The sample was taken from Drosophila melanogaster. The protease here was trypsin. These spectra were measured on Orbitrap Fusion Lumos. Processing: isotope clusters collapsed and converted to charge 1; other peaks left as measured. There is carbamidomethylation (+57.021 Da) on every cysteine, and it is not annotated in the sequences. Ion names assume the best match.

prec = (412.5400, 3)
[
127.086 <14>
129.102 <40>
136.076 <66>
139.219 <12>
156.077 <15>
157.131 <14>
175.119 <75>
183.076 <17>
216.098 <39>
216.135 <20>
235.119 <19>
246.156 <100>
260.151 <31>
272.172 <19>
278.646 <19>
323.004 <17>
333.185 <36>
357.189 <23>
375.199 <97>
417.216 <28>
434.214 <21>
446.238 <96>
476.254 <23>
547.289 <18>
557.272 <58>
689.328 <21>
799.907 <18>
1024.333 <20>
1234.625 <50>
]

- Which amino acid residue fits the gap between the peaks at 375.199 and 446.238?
  Observed 71.039, residue mass 71.037, matched to alanine (A).

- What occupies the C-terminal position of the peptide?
  Arginine (R)

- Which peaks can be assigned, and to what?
  175.119 (y(1)), 216.135 (b(2)), 246.156 (y(2)), 278.646 (y(5)-H2O++), 357.189 (y(3)-H2O), 375.199 (y(3)), 446.238 (y(4)), 476.254 (b(4)), 547.289 (b(5)), 557.272 (y(5)-NH3), 689.328 (y(6))

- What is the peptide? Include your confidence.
  1. SKM[Oxidation]LADQAEAR | 99%

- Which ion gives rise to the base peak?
  Peak at m/z 246.156, assigned y(2): the last 2 residues (AR), charge 1+.

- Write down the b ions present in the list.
  b2, b4 and b5.

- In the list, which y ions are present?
  y1, y2, y3, y4 and y6.

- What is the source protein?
  Large ribosomal subunit protein eL19 (RpL19, P36241), residues 152 to 162.